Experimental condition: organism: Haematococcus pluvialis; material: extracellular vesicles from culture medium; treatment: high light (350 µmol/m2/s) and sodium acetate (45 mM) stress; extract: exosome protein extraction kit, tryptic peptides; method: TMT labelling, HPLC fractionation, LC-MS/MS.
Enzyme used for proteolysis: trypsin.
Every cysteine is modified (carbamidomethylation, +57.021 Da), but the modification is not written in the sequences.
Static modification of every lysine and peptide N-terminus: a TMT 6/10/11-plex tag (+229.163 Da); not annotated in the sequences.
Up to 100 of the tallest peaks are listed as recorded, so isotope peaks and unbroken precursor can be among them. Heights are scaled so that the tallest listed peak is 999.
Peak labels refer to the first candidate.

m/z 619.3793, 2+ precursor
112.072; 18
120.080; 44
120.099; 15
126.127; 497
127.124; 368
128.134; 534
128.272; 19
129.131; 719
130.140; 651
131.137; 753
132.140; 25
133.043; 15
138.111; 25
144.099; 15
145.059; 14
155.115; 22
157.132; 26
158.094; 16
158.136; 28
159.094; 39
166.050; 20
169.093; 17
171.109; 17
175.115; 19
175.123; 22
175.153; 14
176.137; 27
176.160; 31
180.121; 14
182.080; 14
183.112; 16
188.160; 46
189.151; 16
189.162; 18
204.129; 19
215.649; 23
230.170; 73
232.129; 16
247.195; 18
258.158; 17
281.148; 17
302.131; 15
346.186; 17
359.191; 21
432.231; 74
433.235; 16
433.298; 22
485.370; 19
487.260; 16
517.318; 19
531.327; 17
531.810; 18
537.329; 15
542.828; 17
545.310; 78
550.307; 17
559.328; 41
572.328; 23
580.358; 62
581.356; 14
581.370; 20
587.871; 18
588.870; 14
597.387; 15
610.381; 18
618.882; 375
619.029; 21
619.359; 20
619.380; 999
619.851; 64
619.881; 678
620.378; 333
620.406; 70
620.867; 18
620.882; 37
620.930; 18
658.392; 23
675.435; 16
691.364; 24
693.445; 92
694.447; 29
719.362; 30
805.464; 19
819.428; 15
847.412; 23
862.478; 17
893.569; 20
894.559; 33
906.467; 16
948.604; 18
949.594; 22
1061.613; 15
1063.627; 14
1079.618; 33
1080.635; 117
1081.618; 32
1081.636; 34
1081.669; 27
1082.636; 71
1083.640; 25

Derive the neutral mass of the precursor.
1236.744 Da; that is (m/z − 1.00728) times 2.

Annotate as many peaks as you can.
{"120.080": "Imm-F", "126.127": "reporter ion", "127.124": "reporter ion", "128.134": "reporter ion", "129.131": "reporter ion", "130.140": "reporter ion", "131.137": "reporter ion", "132.140": "reporter ion isotope", "230.170": "intact tag", "432.231": "b2", "433.235": "b2 isotope", "433.298": "y2", "517.318": "a3", "545.310": "b3", "580.358": "y3", "581.356": "y3 isotope", "610.381": "prec-H2O++", "619.380": "prec++", "619.881": "prec++ isotope", "620.378": "prec++ 2nd isotope", "620.882": "prec++ 3rd isotope", "658.392": "b4", "675.435": "y4-H2O", "693.445": "y4", "694.447": "y4 isotope", "805.464": "b5", "862.478": "b6", "893.569": "y6"}

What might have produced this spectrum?
- DSILFGK (98%)